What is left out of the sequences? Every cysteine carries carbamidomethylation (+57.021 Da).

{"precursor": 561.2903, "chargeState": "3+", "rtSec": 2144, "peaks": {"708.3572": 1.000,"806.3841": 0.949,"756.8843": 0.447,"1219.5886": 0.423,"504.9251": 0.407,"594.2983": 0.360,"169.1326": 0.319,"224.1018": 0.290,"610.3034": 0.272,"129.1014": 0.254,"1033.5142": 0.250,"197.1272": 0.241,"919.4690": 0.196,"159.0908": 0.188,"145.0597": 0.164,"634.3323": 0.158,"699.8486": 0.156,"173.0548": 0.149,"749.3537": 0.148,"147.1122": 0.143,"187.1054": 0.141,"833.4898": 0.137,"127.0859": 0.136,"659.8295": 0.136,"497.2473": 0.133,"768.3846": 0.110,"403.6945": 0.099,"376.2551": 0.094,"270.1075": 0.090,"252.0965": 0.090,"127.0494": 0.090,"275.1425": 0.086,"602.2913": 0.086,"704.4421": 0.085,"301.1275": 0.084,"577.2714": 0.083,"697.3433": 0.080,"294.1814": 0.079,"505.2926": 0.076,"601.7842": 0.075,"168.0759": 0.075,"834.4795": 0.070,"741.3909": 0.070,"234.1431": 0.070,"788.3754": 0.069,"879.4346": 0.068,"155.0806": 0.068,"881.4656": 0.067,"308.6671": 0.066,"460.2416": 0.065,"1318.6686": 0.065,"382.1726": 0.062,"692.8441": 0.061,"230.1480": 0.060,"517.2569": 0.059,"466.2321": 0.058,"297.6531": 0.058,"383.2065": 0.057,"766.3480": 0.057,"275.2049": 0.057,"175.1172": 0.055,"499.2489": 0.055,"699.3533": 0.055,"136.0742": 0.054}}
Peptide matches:
  AM[Oxidation]VVNAAQLATYSQAK, 0.90
Formula: C72H120N20O24S | Theoretical neutral mass: 1680.8505 Da | Error: -0.9 ppm | Intensity explained: 9% | Backbone bonds with an ion: 5 of 15 | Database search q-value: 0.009 | Protein: Mitochondrial 2-oxoglutarate/malate carrier protein (misc-1, P90992) | Position in protein: 177-192 | Neutral mass: 1680.849 Da
Ion assignments: 129.1014: y1-18, 136.0742: imm(Y), 147.1122: y1, 155.0806: b2-64, 602.2913: b6, 697.3433: y6, 768.3846: y7, 881.4656: y8

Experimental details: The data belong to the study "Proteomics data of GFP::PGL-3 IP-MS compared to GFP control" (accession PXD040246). The sample material stems from Caenorhabditis elegans. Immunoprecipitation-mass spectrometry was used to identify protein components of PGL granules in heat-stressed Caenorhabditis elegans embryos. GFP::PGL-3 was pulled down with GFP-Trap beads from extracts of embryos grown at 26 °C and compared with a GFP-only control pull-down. Sample conditions: material: embryos; treatment: heat stress (26 °C); extract: GFP-Trap immunoprecipitation. enzyme=trypsin. Spectra were acquired by HCD fragmentation; the instrument was Orbitrap Exploris 480.